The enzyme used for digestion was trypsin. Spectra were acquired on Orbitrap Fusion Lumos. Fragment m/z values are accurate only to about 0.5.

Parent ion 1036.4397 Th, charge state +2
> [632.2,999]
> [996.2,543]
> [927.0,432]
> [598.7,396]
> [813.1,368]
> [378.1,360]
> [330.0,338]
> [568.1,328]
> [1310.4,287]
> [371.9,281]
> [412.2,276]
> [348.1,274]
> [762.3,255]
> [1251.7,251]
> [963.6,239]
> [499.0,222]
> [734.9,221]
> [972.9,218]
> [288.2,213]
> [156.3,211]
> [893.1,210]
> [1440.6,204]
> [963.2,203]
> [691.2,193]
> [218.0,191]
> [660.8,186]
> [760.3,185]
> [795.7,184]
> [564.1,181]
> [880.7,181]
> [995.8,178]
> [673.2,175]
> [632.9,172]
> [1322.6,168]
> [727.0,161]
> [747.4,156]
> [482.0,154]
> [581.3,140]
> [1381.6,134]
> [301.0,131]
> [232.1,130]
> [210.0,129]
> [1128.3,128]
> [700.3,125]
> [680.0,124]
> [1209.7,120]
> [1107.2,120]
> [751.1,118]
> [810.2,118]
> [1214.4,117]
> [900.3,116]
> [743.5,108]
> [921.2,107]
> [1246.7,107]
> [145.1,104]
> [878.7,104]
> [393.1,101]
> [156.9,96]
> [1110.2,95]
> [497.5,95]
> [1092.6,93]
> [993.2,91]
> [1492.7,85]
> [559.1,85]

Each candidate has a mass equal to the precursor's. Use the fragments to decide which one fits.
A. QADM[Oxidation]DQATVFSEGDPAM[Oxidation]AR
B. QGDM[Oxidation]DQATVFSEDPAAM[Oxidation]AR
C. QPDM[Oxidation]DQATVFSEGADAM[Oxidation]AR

B.

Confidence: very strong
Fragment assignments: 301.0 -> b3, 393.1 -> y3, 632.2 -> y6, 673.2 -> b6-H2O, 691.2 -> b6, 747.4 -> y7, 762.3 -> b7, 813.1 -> y15++, 963.6 -> y9 or y18-H2O++, 1209.7 -> y11, 1310.4 -> y12, 1381.6 -> y13, 1440.6 -> b13, 1492.7 -> y14-NH3